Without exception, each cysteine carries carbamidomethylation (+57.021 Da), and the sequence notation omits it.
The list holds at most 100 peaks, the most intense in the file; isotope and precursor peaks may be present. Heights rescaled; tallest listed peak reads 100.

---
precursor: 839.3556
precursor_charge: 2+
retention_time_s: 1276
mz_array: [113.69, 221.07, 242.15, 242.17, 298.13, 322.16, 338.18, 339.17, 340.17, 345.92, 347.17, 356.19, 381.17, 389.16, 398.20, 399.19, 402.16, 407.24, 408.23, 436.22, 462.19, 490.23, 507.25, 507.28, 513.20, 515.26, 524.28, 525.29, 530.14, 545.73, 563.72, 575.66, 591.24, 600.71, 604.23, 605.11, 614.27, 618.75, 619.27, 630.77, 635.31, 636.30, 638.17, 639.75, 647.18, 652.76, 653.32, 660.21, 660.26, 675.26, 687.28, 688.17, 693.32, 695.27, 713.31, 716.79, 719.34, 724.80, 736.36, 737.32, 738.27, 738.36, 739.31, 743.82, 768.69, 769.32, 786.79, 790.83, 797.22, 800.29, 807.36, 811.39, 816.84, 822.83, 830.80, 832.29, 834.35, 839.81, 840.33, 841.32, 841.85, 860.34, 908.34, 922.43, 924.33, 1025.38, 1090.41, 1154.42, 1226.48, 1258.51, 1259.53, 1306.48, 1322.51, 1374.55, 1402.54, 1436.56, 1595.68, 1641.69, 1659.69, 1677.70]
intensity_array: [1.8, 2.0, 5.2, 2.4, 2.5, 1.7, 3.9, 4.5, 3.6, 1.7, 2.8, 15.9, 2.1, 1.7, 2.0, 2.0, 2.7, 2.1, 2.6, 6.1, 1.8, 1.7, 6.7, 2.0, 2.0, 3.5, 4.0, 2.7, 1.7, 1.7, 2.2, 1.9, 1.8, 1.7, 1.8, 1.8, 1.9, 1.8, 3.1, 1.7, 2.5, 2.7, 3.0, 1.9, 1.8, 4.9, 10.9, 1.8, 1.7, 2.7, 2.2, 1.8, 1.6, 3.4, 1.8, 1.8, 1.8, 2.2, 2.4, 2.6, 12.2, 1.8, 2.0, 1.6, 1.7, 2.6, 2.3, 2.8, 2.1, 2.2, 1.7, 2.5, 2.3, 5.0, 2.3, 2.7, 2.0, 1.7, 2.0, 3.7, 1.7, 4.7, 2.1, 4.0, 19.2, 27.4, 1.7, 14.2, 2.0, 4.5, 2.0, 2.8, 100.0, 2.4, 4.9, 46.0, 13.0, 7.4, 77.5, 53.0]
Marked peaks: 347.17 is y3 | 462.19 is y4 | 591.24 is y5 | 738.27 is y6 | 924.33 is y8 | 1025.38 is y9 | 513.20 is y9++ | 1154.42 is y10 | 1322.51 is y12 | 1436.56 is y13 | 242.15 is b2 | 356.19 is b3 | 524.28 is b5 | 653.32 is b6 | 811.39 is b8 | 860.34 is y8-CH4SO | 604.23 is y11-H2O++ | 1258.51 is y12-CH4SO | 652.76 is y12-H2O++ | 338.18 is b3-H2O | 339.17 is b3-NH3 | 436.22 is b4-NH3 | 507.25 is b5-NH3 | 635.31 is b6-H2O | 636.30 is b6-NH3 | 736.36 is b7-H2O | 922.43 is b9-H2O | 807.36 is parent-CH4SO++ | 1677.70 is parent | 399.19 is int PAET | 525.29 is b5 13C
Candidate peptides:
1. QLNPAETGEM[Oxidation]EDGDR - 99%
Chemical formula: C65H104N20O30S; Monoisotopic mass: 1676.6948 Da; Matched intensity: 60%; Cleavages seen: 10 of 14; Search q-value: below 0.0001; Protein: Serpin peptidase inhibitor, clade G (C1 inhibitor), member 1 (LOC100135924, A0A8K9XK11); Location: 152-166; Residues whose order the peaks leave open: Q1-L2, P4-A5, G13-R15

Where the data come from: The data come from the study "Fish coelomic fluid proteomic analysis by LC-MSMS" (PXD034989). The protein sample was treated with trypsin for digestion. The measurements were made on timsTOF Pro.